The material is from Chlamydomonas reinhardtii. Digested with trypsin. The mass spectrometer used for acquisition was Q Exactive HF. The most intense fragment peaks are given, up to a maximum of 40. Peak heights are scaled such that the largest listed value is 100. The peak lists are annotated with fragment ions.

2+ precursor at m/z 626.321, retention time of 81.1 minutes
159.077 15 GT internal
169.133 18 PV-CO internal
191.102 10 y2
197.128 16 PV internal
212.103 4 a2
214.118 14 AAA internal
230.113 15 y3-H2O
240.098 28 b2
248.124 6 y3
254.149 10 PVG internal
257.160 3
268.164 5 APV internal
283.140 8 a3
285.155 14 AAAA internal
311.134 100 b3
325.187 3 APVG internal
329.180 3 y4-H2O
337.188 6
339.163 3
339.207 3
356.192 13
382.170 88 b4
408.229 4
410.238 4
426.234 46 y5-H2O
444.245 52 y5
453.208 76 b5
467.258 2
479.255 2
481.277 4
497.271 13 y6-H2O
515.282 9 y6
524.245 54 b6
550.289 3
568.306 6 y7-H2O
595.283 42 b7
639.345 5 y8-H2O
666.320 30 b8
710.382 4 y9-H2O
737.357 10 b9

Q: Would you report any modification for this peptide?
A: Yes. On the peptide: cyclisation to pyroglutamate on the N-terminus.

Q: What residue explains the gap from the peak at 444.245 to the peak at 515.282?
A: Taking the difference yields 71.037, in agreement with alanine (A), residue mass 71.037.

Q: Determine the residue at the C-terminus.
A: A (alanine).

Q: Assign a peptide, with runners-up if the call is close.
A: (pyro)-QQAAAAAAAAPVGTA
Confidence in the match: 99%

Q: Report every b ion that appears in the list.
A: b2, b3, b4, b5, b6, b7, b8 and b9.

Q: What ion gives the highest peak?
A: m/z: 311.134 | Ion: b3 | Description: the first 3 residues (QQA), charge 1+

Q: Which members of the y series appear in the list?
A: y2, y3, y5 and y6.